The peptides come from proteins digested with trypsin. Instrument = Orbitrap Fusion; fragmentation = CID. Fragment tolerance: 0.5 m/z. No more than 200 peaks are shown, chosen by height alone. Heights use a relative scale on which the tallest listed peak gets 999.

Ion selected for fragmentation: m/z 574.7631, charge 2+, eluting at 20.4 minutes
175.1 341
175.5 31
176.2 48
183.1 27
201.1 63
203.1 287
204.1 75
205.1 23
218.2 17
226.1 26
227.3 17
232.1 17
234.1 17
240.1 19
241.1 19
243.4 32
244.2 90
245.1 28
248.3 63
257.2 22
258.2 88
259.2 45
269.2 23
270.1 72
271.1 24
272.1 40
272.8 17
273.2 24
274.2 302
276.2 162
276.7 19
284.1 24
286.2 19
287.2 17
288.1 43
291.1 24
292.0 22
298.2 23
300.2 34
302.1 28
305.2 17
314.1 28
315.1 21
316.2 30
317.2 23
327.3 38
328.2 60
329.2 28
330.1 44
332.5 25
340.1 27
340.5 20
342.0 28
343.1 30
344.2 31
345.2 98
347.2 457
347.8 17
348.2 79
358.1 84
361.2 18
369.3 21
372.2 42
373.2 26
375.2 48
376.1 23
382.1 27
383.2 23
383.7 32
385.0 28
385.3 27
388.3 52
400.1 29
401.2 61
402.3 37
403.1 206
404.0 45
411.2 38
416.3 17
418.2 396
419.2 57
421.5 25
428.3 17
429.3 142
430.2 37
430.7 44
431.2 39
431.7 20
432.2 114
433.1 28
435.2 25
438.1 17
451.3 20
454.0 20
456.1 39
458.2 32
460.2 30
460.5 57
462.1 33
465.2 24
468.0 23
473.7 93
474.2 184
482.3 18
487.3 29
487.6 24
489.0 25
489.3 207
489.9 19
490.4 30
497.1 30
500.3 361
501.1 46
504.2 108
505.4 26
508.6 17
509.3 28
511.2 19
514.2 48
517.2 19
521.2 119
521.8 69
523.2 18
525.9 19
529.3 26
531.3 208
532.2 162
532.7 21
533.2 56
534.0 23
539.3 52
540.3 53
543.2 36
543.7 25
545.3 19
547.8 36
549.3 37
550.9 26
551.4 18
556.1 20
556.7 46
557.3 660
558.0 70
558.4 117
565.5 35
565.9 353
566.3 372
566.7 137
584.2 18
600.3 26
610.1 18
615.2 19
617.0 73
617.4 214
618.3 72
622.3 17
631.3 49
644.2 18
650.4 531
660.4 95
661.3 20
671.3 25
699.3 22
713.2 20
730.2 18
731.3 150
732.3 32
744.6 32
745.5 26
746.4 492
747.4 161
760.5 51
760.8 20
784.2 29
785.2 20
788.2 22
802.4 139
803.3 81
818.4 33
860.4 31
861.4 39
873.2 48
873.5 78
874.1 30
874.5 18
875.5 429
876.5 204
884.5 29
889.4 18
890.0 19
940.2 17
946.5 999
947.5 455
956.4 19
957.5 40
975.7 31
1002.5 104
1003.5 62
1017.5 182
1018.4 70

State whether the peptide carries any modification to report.
No reportable modification.

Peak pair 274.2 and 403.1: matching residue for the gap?
A residue mass of 129.0, that of glutamate (E), matches the observed gap of 128.9.

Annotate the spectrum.
a2 175.1 | b2 203.1 | y2-H2O 258.2 | b3 274.2 | y2 276.2 | y3 347.2 | a4 375.2 | b4 403.1 | b4 13C 404.0 | y4 418.2 | y4 13C 419.2 | y8-H2O++ 429.3 | y9++ 473.7 | y5 489.3 | a5 504.2 | b5-H2O 514.2 | b5 532.2 | parent-H2O++ 565.9 | y6 617.4 | y6 13C 618.3 | b6 660.4 | b6 13C 661.3 | b7 731.3 | b7 13C 732.3 | y7 746.4 | y7 13C 747.4 | b8 802.4 | b8 13C 803.3 | y8 875.5 | y8 13C 876.5 | y9 946.5 | y9 13C 947.5 | b10 1002.5 | b10 13C 1003.5 | y10 1017.5 | y10 13C 1018.4

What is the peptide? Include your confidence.
1. MAAEEQAAAEK - 99%